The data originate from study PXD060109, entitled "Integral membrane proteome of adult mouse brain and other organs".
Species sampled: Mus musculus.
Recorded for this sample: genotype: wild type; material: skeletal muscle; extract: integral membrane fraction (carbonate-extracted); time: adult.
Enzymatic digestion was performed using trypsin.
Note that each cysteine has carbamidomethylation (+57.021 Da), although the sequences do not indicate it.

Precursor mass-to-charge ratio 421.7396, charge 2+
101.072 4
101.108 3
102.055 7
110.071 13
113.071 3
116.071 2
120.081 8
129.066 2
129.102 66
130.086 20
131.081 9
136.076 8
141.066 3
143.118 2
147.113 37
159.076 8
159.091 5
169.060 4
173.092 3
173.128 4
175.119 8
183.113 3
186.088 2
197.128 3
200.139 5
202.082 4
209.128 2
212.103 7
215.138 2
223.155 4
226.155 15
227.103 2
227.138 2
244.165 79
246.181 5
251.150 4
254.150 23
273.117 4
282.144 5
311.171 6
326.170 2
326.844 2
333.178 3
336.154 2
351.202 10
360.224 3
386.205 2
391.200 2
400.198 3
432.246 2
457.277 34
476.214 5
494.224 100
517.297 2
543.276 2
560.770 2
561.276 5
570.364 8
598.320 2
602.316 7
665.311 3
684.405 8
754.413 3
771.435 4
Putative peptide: ASNLPNVK
Match confidence: 99%
Other candidates: none
Monoisotopic mass: 841.4658 Da
Precursor error: -1.3 ppm
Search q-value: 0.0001
From protein: Isoform 2 of Dysferlin (Dysf, Q9ESD7-2)
Residues: 9-16
Protein's organism: Mus musculus
Order not shown by the fragments: none
Ion assignments: K immonium = 101.108 | y1-18 = 129.102 | y1-17 = 130.086 | a2 = 131.081 | b2-18 = 141.066 | y1 = 147.113 | b2 = 159.076 | y2 = 246.181 | b3 = 273.117 | int(PNV) = 311.171 | y3 = 360.224 | b4 = 386.205 | y4 = 457.277 | y5 = 570.364 | y6 = 684.405 | y7-17 = 754.413 | y7 = 771.435